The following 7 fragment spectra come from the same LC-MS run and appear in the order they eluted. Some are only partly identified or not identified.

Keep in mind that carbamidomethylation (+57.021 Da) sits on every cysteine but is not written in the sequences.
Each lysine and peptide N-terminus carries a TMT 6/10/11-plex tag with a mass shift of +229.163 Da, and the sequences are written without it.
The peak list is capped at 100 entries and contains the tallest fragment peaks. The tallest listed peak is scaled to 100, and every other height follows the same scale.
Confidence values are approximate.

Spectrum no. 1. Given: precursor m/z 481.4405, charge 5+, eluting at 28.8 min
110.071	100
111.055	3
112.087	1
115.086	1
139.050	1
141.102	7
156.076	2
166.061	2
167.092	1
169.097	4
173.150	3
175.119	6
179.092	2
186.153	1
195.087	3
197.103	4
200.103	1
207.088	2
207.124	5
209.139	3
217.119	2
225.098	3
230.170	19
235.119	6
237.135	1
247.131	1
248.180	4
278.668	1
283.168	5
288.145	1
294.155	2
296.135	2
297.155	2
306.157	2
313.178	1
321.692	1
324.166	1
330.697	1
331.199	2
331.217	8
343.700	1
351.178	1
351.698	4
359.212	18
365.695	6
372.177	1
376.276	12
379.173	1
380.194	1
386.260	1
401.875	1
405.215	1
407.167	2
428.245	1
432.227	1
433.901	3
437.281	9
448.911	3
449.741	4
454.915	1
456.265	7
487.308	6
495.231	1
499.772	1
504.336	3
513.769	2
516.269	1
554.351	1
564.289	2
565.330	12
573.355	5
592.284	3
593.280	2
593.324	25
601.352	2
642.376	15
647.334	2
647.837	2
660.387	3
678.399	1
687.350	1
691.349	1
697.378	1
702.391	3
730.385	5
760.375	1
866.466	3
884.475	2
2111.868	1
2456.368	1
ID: EPHHPAQTGHVSHSS(+79.97)QK isolated at M+1
Est. probability: 0.65
Alternative assignments: EPHHPAQTGHVS(+79.97)HSSQK isolated at M+1 0.25; EPHHPAQTGHVSHS(+79.97)SQK isolated at M+1 0.10
Protein match: PHD finger protein 3 (PHF3, Q92576)
Protein positions: 609-625
Observed mass: 2402.166 Da (M+1 peak)
Marked peaks (first sequence): y1 +K (376.276) | y2 +Q (504.336) | b1 +E (359.212) | b2 +P (456.265) | b3 +H (593.324) | b4 +H (730.385) | b4 2+ (365.695) | b6 2+ +PA (449.741) | b7 2+ +Q (513.769) | b8 2+ +T (564.289) | y2-NH3 (487.308) | y3-H3PO4 (573.355) | y4-H3PO4 (660.387) | y4-H3PO4 2+ (330.697) | y6-H3PO4 (884.475) | b5-H2O 2+ (405.215) | a1 (331.217) | a3 (565.330) | a4 (702.391) | int PA-CO (141.102) | int GH-CO (167.092) | int PA (169.097) | int GH (195.087) | int SH-CO (197.103) | int AQ (200.103) | int SH-H2O (207.088) | int PH-CO (207.124) | int HV-CO (209.139) | int SH (225.098) | int PH (235.119) | int HV (237.135) | int GHV (294.155) | int TGH (296.135) | int PAQ (297.155) | int HPA (306.157) | int HVS (324.166) | int PHH (372.177) | int PAQTGH (592.284) | imm(H) (110.071) | intact tag (230.170) | y4-H3PO4 2+ isotope (331.199)

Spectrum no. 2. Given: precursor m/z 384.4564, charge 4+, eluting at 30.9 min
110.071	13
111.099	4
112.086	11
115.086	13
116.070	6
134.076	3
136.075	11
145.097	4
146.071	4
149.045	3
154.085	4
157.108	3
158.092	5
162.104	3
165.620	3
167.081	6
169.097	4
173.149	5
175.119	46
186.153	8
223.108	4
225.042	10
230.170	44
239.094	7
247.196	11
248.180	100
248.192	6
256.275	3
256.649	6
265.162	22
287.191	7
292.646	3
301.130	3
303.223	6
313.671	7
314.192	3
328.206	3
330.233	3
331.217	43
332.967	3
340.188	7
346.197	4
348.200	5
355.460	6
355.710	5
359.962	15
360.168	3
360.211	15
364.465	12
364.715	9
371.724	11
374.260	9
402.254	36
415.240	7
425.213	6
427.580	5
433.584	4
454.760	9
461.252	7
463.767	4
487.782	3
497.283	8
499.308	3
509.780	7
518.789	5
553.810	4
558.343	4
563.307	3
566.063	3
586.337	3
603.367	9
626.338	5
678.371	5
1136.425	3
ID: TAPSRPS(+79.97)PTRR
Est. probability: 0.98
PTMs: phosphorylation on S7
Formula: C58[13C]4H109N21[15N]O21P
Theoretical neutral mass: 1533.7980 Da
Protein match: Nuclear receptor coactivator 5 (NCOA5, Q9HCD5)
Protein positions: 3-13
Observed mass: 1533.796 Da
Residues whose order the peaks leave open: P6-S7, P8-R10
Marked peaks: y1 +R (175.119) | y4 2+ +PTR (265.162) | b1 +T (331.217) | b2 +A (402.254) | b3 +P (499.308) | b4 +S (586.337) | b5 2+ +R (371.724) | y1-H2O (157.108) | y1-NH3 (158.092) | y2-NH3 (314.192) | y3-NH3 (415.240) | y4-NH3 2+ (256.649) | y6-H3PO4 2+ (348.200) | b7-H3PO4 2+ (454.760) | b9-H3PO4 2+ (553.810) | a1 (303.223) | a2 (374.260) | a4 (558.343) | p-H3PO4 4+ (359.962) | imm(R-NH3) (112.086) | intact tag (230.170) | p-H3PO4 4+ isotope (360.211)

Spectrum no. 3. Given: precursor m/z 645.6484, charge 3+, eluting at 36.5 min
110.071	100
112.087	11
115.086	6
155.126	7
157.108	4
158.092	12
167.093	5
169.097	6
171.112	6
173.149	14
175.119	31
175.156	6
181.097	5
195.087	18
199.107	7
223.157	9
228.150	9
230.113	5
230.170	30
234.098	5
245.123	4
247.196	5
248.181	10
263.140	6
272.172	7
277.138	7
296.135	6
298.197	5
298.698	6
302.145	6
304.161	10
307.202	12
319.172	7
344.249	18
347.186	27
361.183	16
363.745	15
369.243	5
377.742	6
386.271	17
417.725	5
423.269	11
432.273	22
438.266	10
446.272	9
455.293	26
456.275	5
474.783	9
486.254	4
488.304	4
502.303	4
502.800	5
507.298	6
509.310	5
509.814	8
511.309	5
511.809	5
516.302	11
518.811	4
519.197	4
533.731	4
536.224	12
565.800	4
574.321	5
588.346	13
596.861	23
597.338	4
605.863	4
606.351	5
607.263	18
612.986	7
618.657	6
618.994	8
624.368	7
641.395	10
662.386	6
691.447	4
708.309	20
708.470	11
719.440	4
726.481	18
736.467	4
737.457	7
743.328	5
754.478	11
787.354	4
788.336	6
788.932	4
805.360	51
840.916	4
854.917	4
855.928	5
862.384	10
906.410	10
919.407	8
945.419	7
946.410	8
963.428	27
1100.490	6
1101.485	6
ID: RS(+79.97)PALHGTPTAGCGSR isolated at M+1
Est. probability: 0.85
Alternative assignments: RSPALHGT(+79.97)PTAGCGSR isolated at M+1 0.15
PTMs: phosphorylation on S2
Formula: C73[13C]4H130N26[15N]O27PS
Theoretical neutral mass: 1932.9192 Da
Protein match: Structure-specific endonuclease subunit SLX4 (SLX4, Q8IY92)
Protein positions: 583-598
Observed mass: 1933.923 Da (M+1 peak)
Residues whose order the peaks leave open: P3-A4, G12-C13, G14-S15
Marked peaks (first sequence): y1 +R (175.119) | y3 +GS (319.172) | y5 +GC (536.224) | y6 +A (607.263) | y7 +T (708.309) | y8 +P (805.360) | y9 +T (906.410) | y10 +G (963.428) | y11 +H (1100.490) | b1 +R (386.271) | b2 2+ +S(+79.97) (277.138) | b4 2+ +PA (361.183) | b5 2+ +L (417.725) | b6 2+ +H (486.254) | y1-H2O (157.108) | y1-NH3 (158.092) | y2-NH3 (245.123) | y3-NH3 (302.145) | y5-NH3 (519.197) | y8-H2O (787.354) | y8-NH3 (788.336) | y10-H2O (945.419) | y10-NH3 (946.410) | b2-H3PO4 (455.293) | b2-H3PO4 2+ (228.150) | b5-H3PO4 (736.467) | b8-H3PO4 2+ (516.302) | int HG-CO (167.093) | int PA (169.097) | int TP-CO (171.112) | int TP-H2O (181.097) | int HG (195.087) | int TP (199.107) | int TAG (230.113) | int HGT (296.135) | imm(H) (110.071) | imm(R-NH3) (112.087) | intact tag (230.170) | y11 isotope (1101.485)

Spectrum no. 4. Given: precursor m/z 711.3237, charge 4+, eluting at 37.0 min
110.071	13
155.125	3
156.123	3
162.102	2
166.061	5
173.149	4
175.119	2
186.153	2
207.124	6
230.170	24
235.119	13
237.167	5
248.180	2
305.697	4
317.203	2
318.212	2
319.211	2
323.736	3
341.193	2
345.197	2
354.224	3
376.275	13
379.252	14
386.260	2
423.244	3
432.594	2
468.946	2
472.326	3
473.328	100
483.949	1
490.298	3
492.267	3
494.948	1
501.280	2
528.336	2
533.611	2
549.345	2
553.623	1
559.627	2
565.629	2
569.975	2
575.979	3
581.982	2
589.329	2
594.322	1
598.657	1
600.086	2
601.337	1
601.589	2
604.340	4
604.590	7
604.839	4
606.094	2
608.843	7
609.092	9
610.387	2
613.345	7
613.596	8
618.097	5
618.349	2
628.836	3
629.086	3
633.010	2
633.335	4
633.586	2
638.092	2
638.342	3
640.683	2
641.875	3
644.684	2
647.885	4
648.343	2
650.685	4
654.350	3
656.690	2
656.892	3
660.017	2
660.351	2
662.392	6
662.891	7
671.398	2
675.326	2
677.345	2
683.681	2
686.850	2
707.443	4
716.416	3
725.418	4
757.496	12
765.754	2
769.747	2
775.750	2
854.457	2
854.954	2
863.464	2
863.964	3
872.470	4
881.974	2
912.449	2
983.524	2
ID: SKT(+79.97)PSRQSHS(+79.97)S(+79.97)SS(+79.97)PHPK
Est. probability: 0.25
Alternative assignments: SKT(+79.97)PSRQSHS(+79.97)SS(+79.97)S(+79.97)PHPK 0.20; SKT(+79.97)PSRQSHSS(+79.97)S(+79.97)S(+79.97)PHPK 0.20; SKT(+79.97)PSRQSHS(+79.97)S(+79.97)S(+79.97)SPHPK 0.05
Observed mass: 2841.266 Da
Marked peaks (first sequence): y1 +K (376.275) | y2 +P (473.328) | y2 2+ (237.167) | y3 +H (610.387) | y3 2+ (305.697) | y4 +P (707.443) | y4 2+ (354.224) | b1 +S (317.203) | b3-H3PO4 (757.496) | b3-H3PO4 2+ (379.252) | b6-H3PO4 2+ (549.345) | b6-H2O 2+ (589.329) | b8-H3PO4 2+ (656.892) | b9-H3PO4 2+ (725.418) | int PH-CO (207.124) | int PH (235.119) | int PSR (341.193) | imm(H) (110.071) | intact tag (230.170)

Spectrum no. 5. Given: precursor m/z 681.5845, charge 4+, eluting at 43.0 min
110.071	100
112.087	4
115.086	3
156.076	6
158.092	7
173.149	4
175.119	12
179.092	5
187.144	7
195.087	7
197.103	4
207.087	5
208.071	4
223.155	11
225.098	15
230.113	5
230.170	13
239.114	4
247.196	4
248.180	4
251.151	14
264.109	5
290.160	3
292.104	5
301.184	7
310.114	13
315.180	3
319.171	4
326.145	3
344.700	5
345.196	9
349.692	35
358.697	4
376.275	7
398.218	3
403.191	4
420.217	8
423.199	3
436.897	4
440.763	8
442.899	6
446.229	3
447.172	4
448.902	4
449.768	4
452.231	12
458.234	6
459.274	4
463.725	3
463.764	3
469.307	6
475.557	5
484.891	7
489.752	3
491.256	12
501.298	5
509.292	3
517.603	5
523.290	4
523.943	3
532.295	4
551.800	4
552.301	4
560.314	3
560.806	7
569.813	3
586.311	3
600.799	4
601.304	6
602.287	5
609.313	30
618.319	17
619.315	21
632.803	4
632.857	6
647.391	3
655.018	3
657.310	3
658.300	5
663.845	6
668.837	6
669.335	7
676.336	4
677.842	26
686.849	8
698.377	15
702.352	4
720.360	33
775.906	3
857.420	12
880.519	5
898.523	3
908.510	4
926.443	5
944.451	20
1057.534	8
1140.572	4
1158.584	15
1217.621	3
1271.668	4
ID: DRQSPLHGN(+0.98)HIT(+79.97)ISHTQATGSR
Est. probability: 0.60
Alternative assignments: DRQS(+79.97)PLHGNHITISHTQATGSR isolated at M+1 0.30
Protein match: Glucocorticoid-induced transcript 1 protein (GLCCI1, Q86VQ1)
Protein positions: 255-276
Observed mass: 2722.309 Da
Marked peaks (first sequence): y1 +R (175.119) | y3 +GS (319.171) | y4 +T (420.217) | y5 +A (491.256) | y6 +Q (619.315) | y7 +T (720.360) | y8 +H (857.420) | y9 +S (944.451) | y10 +I (1057.534) | b1 +D (345.196) | b2 +R (501.298) | b2 2+ (251.151) | b3 2+ +Q (315.180) | b4 2+ +S (358.697) | b6 2+ +PL (463.764) | b7 2+ +H (532.295) | b8 2+ +G (560.806) | b9 2+ +N(+0.98) (618.319) | b10 2+ +H (686.849) | b10 3+ (458.234) | y1-NH3 (158.092) | y4-NH3 (403.191) | y6-H2O (601.304) | y6-NH3 (602.287) | y9-H2O (926.443) | y9-H2O 2+ (463.725) | y11-H3PO4 (1140.572) | b4-H2O (698.377) | b4-H2O 2+ (349.692) | b5-H2O 2+ (398.218) | b6-H2O (908.510) | b7-H2O 2+ (523.290) | b8-H2O 2+ (551.800) | b9-H2O (1217.621) | b9-H2O 2+ (609.313) | b10-H2O 2+ (677.842) | int HG (195.087) | int SH-CO (197.103) | int SH-H2O (207.087) | int SH (225.098) | int TQ (230.113) | int HT (239.114) | int HGN(+0.98) (310.114) | int SHT (326.145) | int LHGN(+0.98) (423.199) | int HGN(+0.98)H (447.172) | int PLHGN(+0.98)H (657.310) | imm(H) (110.071) | imm(R-NH3) (112.087) | intact tag (230.170) | b8-H2O 2+ isotope (552.301)

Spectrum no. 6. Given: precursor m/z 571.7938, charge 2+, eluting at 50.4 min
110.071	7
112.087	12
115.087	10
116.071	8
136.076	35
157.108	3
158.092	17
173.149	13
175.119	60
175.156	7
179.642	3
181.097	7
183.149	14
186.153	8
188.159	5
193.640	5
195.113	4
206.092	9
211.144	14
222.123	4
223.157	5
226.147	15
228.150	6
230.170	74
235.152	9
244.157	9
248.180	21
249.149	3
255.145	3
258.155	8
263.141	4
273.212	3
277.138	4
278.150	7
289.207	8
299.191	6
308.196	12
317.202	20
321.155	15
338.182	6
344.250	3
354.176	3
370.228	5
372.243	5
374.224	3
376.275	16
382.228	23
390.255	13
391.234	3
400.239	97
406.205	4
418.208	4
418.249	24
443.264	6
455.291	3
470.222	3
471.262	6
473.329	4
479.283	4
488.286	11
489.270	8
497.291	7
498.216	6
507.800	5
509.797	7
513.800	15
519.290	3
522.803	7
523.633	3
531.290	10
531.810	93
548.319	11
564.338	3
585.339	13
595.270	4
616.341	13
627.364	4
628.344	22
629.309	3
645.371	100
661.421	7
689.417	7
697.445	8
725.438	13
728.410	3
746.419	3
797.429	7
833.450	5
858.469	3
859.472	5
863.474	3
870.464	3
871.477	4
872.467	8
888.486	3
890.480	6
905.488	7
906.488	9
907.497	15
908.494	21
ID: ST(+79.97)PPLYR
Est. probability: 0.80
Alternative assignments: S(+79.97)TPPLYR 0.15
Protein match: Forkhead box protein C2 (FOXC2, Q99958)
Protein positions: 483-489
Observed mass: 1141.573 Da
Marked peaks (first sequence): y1 +R (175.119) | y2 +Y (338.182) | y4 +PL (548.319) | y5 +P (645.371) | b1 +S (317.202) | b2 +T(+79.97) (498.216) | b3 +P (595.270) | y1-H2O (157.108) | y1-NH3 (158.092) | y2-NH3 (321.155) | y4-NH3 (531.290) | y5-NH3 (628.344) | y6-H3PO4 (728.410) | b2-H3PO4 (400.239) | b3-H3PO4 (497.291) | a1 (289.207) | a2 (470.222) | p-H3PO4 2+ (522.803) | int PPL (308.196) | int PPLY (471.262) | imm(R-NH3) (112.087) | imm(Y) (136.076) | intact tag (230.170)

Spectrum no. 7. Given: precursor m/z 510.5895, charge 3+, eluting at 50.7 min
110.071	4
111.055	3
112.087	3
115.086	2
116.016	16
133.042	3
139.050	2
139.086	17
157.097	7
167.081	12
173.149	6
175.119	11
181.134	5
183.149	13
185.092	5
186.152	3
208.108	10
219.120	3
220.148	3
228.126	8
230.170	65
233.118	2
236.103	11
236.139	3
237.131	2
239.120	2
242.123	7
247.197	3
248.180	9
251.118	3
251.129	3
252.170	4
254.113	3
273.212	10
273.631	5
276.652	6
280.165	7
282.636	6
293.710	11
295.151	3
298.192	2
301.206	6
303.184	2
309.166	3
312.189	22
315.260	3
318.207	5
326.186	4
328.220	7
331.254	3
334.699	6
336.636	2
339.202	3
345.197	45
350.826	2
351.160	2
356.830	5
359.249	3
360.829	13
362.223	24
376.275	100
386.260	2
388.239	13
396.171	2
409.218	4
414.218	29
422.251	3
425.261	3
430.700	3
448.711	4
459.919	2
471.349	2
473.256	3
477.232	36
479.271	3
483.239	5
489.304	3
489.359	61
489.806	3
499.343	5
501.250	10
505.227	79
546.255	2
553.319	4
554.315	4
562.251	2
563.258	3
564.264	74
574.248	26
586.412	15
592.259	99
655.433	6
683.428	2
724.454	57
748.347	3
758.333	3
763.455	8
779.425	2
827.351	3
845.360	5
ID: DCSPSS(+79.97)PLK isolated at M+1
Est. probability: 0.85
PTMs: phosphorylation on S6
Formula: C56[13C]8H108N13[15N]2O23PS
Theoretical neutral mass: 1527.7410 Da
Protein match: DmX-like protein 1 (DMXL1, Q9Y485)
Protein positions: 1903-1911
Observed mass: 1528.747 Da (M+1 peak)
Residues whose order the peaks leave open: P4-S6
Marked peaks: y1 +K (376.275) | y2 +L (489.359) | y3 +P (586.412) | y3 2+ (293.710) | b1 +D (345.197) | b2 +C (505.227) | b3 +S (592.259) | y1-NH3 (359.249) | y2-H2O (471.349) | y4-H3PO4 (655.433) | y4-H3PO4 2+ (328.220) | b3-H2O (574.248) | b5-H2O (758.333) | b6-H3PO4 (845.360) | a2 (477.232) | a3 (564.264) | int SP-CO (157.097) | int SP-H2O (167.081) | int SP (185.092) | imm(C(cam)) (133.042) | intact tag (230.170)

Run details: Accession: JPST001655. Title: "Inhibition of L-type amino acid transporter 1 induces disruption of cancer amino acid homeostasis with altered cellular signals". The sample under study is from Homo sapiens. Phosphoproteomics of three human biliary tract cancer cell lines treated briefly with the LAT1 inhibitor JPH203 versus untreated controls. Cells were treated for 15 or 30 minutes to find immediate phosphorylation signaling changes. Tryptic phosphopeptides enriched by Fe(III)-IMAC, TMT 10-plex labeled, mixed, high pH C18 fractionated; nano LC-MS/MS on Q Exactive, MS2-based TMT quantitation. Sample details: material: biliary tract cancer cells; strain: KKU-100; time: 15 min; extract: Fe(III)-IMAC phosphopeptide enrichment. For digestion, trypsin was used. Instrument of acquisition: Q Exactive.